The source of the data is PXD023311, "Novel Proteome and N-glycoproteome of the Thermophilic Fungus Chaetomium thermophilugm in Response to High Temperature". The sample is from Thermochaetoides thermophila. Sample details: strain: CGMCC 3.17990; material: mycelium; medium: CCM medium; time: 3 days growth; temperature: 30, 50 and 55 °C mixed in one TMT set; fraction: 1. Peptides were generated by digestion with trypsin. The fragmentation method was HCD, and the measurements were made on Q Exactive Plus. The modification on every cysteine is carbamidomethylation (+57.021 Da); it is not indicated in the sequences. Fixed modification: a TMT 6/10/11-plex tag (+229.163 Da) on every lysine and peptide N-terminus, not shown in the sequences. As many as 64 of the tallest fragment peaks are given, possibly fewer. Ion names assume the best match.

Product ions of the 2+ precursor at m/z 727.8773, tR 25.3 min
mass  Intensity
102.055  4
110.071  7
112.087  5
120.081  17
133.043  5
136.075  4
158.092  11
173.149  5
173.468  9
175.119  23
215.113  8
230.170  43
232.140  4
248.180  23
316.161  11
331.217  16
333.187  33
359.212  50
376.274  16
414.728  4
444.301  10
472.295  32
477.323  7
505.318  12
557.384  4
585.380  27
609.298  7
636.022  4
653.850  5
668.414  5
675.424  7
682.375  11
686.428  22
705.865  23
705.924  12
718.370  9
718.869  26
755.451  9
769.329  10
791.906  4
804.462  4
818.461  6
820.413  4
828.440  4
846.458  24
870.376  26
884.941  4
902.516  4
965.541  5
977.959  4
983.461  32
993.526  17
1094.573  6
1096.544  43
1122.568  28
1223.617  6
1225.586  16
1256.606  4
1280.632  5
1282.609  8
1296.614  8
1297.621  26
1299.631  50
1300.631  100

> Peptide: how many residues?
It has 10 residues.

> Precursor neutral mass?
First m/z − 1.00728, then × 2: 1453.740 Da.

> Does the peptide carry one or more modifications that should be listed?
None to report.

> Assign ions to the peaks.
102.055 = Imm-E, 112.087 = Imm-R-NH3, 120.081 = Imm-F, 133.043 = Imm-C(cam), 158.092 = y1-NH3, 175.119 = y1, 215.113 = y2-NH3, 230.170 = intact tag, 232.140 = y2, 316.161 = y3-NH3, 331.217 = a1, 333.187 = y3, 359.212 = b1, 444.301 = a2, 472.295 = b2, 557.384 = a3, 585.380 = b3, 609.298 = y5, 668.414 = b4-H2O, 686.428 = b4, 718.869 = parent-H2O^2+, 769.329 = y6, 818.461 = a5, 828.440 = b5-H2O, 846.458 = b5, 870.376 = y7, 983.461 = y8, 993.526 = b6, 1094.573 = a7, 1096.544 = y9, 1122.568 = b7, 1223.617 = b8, 1280.632 = b9

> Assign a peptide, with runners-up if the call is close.
#1 EILTCFETGR - 99%